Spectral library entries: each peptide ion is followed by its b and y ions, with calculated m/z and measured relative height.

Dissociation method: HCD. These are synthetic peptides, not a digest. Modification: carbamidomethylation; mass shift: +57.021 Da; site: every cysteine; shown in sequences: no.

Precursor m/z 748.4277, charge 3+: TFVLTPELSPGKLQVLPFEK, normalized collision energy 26
147.113 10 y1+
249.123 649 b2+
276.155 20 y2+
348.192 360 b3+
423.224 10 y3+
461.276 80 b4+
520.277 220 y4+
562.324 80 b5+
628.374 70 y11++
633.361 50 y5+
671.890 50 y12++
728.432 60 y13++
732.429 20 y6+
792.953 30 y14++
841.480 999 y15++
860.488 20 y7+
892.004 430 y16++
948.546 360 y17++
973.572 20 y8+
998.080 360 y18++
1255.741 90 y11+
1342.773 40 y12+

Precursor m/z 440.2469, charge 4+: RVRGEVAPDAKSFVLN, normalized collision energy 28
133.061 999 y1+
246.145 110 y2+
299.675 20 b5++
349.209 20 b6++
384.727 90 b7++
393.891 20 b11+++
422.902 60 b12+++
471.925 200 b13+++
490.767 619 b9++
504.948 190 b14+++
526.286 260 b10++
542.642 60 b15+++
590.333 599 b11++
633.849 60 b12++
707.383 40 b13++
756.918 20 b14++

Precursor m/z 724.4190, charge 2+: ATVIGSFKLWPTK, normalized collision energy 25
147.113 110 y1+
173.092 80 b2+
248.160 40 y2+
272.160 210 b3+
345.213 709 y3+
385.245 130 b4+
442.266 30 b5+
529.298 10 b6+
531.293 220 y4+
532.300 180 y9++
588.842 549 y10++
600.842 40 b11++
638.377 509 y11++
644.377 110 y5+
676.366 30 b7+
688.900 110 y12++
772.472 80 y6+
804.461 40 b8+
917.545 240 b9+
919.540 130 y7+
1006.572 180 y8+
1063.594 999 y9+
1103.625 490 b10+
1176.678 360 y10+
1275.746 50 y11+
1301.725 50 b12+

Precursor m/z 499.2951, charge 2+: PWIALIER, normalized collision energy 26
175.119 50 y1+
284.139 689 b2+
304.162 20 y2+
397.223 150 b3+
417.246 80 y3+
450.769 20 y7++
468.261 60 b4+
530.330 140 y4+
581.345 30 b5+
601.367 569 y5+
714.451 999 y6+
900.530 340 y7+

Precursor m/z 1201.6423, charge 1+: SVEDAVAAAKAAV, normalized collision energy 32
187.108 255 b2+
316.150 128 b3+
388.255 553 y4+
431.177 425 b4+
459.293 298 y5+
502.214 999 b5+
530.330 191 y6+
601.283 383 b6+
601.367 202 y7+
672.320 510 b7+
743.357 404 b8+
814.394 191 b9+
1013.526 957 b11+
1084.563 287 b12+

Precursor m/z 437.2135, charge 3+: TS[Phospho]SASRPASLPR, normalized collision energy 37
175.119 230 y1+
269.053 20 b2+
272.172 220 y2+
320.692 120 y6++
385.256 60 y3+
398.743 70 y7++
442.259 569 y8++
472.288 210 y4+
477.778 999 y9++
521.294 360 y10++
543.325 130 y5+
640.378 819 y6+

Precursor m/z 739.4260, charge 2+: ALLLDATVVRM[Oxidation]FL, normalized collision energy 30
185.128 819 b2+
298.213 999 b3+
411.297 120 b4+
526.324 60 b5+
597.361 60 b6+
681.375 220 y5+
698.408 40 b7+
780.444 140 y6+
881.491 250 y7+
952.528 310 y8+
1067.555 619 y9+
1180.639 400 y10+
1293.724 130 y11+

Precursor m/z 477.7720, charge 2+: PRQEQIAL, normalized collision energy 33
132.102 230 y1+
203.139 220 y2+
254.161 40 b2+
256.135 40 b4++
320.164 649 b5++
376.706 60 b6++
382.220 30 b3+
412.225 10 b7++
511.262 170 b4+
639.321 999 b5+
752.405 280 b6+
823.442 130 b7+

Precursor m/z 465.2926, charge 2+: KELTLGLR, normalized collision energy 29
175.119 80 y1+
258.145 70 b2+
345.224 120 y3+
371.229 70 b3+
458.309 150 y4+
472.277 10 b4+
559.356 400 y5+
585.361 10 b5+
642.382 20 b6+
672.440 959 y6+
755.466 10 b7+
801.483 999 y7+

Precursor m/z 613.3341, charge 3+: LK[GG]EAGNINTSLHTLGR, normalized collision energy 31
175.119 50 y1+
232.140 80 y2+
292.169 90 y5++
345.224 70 y3+
348.711 10 y6++
356.229 100 b2+
392.227 30 y7++
442.751 70 y8++
446.272 180 y4+
477.754 10 b8++
485.272 80 b3+
499.773 80 y9++
528.278 50 b9++
556.309 120 b4+
583.331 330 y5+
613.330 999 b5+
641.847 170 y12++
677.365 220 y13++
696.415 120 y6+
696.865 20 b12++
727.373 110 b6+
741.887 360 y14++
783.447 190 y7+
840.457 80 b7+
862.956 90 y15++
884.495 170 y8+
954.500 20 b8+
998.538 280 y9+
1111.622 40 y10+

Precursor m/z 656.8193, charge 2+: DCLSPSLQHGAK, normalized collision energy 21
147.113 20 y1+
275.171 60 y3+
276.065 380 b2+
389.149 300 b3+
412.230 60 y4+
419.233 50 y8++
462.749 60 y9++
476.181 460 b4+
519.291 130 y10++
540.289 30 y5+
599.306 170 y11++
653.373 20 y6+
740.405 30 y7+
837.458 999 y8+
901.408 20 b8+
924.490 539 y9+
1037.574 190 y10+
1166.526 30 b11+

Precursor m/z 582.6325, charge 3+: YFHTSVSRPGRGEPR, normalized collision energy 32
175.119 82 y1+
272.172 979 y2+
311.139 41 b2+
384.709 61 y7++
448.198 163 b3+
506.276 20 y9++
599.326 163 y11++
649.850 469 y12++
718.379 326 y13++
737.863 999 b13++
786.389 20 b14++
791.914 20 y14++